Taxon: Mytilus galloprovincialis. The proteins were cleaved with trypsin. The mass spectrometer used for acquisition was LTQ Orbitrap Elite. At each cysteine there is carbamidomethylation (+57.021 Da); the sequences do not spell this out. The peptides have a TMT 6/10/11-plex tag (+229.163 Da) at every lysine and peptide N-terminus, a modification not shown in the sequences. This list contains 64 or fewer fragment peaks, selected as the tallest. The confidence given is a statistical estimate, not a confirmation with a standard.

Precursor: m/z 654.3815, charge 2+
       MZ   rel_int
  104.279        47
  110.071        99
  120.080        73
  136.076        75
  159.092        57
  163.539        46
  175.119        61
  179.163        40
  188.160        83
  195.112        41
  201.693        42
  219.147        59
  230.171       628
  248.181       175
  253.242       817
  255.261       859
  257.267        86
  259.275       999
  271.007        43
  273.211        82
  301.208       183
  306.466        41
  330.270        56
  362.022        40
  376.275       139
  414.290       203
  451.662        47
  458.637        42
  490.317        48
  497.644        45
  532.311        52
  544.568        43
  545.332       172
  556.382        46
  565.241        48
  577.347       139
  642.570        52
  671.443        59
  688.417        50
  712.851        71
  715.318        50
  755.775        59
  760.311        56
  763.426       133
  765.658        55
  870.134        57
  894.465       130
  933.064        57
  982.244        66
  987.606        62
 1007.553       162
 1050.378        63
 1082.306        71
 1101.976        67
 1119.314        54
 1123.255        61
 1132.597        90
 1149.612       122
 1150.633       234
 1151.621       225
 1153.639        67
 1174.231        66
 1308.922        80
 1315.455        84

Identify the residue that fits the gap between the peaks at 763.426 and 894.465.
The residue mass of methionine (M) is 131.040, which matches the gap of 131.039.

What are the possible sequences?
ALMWSNK (almost certain)

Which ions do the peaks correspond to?
230.171  whole tag
414.290  b2
301.208  b1
545.332  b3
1007.553  y6
577.347  y3
376.275  y1
763.426  y4
894.465  y5
273.211  a1
159.092  immonium W
490.317  y2

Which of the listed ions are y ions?
y1, y2, y3, y4, y5 and y6.